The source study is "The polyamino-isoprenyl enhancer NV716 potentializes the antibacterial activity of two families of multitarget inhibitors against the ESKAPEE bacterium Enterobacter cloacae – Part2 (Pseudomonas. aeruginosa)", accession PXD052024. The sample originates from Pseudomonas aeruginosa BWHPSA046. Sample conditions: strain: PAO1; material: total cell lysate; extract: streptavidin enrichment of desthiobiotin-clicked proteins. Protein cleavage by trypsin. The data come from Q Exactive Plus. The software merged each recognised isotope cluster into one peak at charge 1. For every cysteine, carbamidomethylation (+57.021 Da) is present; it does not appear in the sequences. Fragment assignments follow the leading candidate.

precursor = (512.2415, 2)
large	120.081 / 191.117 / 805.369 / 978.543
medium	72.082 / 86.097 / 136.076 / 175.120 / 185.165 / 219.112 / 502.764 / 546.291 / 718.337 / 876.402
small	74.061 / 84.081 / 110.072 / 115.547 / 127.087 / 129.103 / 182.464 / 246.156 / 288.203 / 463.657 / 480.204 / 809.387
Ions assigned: 175.120 [y1]; 288.203 [y2]; 546.291 [y4]; 718.337 [y6]; 805.369 [y7]; 876.402 [y8]; 219.112 [b2]; 191.117 [a2]; 86.097 [immonium L/I]; 120.081 [immonium F]
Putative peptide: FASGDEELR (high)
Modifications: none | Calculated monoisotopic mass: 1022.4669 Da | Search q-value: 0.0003 | Protein match: site-specific DNA-methyltransferase (adenine-specific) (PA2735, Q9I0A7) | Protein positions: 533-541 | Organism: Pseudomonas aeruginosa